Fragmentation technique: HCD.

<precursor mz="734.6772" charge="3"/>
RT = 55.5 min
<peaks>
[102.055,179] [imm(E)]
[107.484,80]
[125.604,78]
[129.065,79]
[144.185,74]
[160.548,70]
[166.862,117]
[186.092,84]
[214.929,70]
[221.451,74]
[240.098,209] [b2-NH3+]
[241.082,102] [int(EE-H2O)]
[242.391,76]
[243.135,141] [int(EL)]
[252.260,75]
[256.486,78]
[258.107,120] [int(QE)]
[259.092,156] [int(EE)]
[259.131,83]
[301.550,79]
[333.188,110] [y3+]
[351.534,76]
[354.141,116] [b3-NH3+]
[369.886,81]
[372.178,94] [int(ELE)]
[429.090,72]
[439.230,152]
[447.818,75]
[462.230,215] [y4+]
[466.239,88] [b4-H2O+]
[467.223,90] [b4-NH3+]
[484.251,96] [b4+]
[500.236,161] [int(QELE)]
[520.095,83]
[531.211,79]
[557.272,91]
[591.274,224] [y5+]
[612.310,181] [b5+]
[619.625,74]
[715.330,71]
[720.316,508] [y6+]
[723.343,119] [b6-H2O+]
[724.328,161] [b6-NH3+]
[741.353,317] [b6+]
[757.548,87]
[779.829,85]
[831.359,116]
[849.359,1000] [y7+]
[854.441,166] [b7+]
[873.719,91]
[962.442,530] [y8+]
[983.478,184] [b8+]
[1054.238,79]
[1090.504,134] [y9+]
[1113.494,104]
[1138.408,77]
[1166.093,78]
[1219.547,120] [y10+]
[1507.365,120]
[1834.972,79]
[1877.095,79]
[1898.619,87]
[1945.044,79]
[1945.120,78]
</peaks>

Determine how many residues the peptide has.
Number of residues: 18.

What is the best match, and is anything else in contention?
QQNIQELEEQLEEEESAR (prob. 0.99)

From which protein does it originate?
Myosin-9 (MYH9, P35579), residues 942 to 959.